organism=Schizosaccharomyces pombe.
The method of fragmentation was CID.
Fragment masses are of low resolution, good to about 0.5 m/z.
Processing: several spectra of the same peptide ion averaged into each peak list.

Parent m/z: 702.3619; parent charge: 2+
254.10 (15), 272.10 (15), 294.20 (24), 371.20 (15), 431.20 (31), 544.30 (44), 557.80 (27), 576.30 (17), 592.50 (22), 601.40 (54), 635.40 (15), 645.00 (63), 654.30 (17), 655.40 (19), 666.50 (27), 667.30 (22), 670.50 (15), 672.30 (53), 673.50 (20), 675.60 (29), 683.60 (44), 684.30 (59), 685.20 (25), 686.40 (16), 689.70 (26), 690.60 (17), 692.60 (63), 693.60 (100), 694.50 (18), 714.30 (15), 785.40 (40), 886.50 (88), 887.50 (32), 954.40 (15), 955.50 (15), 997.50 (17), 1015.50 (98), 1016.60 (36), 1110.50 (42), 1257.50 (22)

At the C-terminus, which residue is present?
K, that is, lysine.

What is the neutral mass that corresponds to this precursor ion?
It is 1402.709 Da, since (m/z − 1.00728) × 2 gives that value.

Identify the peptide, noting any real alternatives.
DSSVETLQLHFK
Estimated confidence: 99%

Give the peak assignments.
294.20 y2; 431.20 y3; 544.30 y4; 672.30 y5; 785.40 y6; 886.50 y7; 1015.50 y8; 557.80 y9^2+; 601.40 y10^2+; 645.00 y11^2+; 1110.50 b10; 1257.50 b11; 654.30 y5-18; 655.40 y5-17; 997.50 y8-18; 592.50 y10-18^2+; 272.10 b3-18; 371.20 b4-18; 714.30 b7-18; 693.60 precursor-18^2+; 887.50 y7 13C; 1016.60 y8 13C

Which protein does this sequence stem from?
Uncharacterized RNA-binding protein C365.04c (SPBC365.04c, Q9Y7Y3), residues 102 to 113.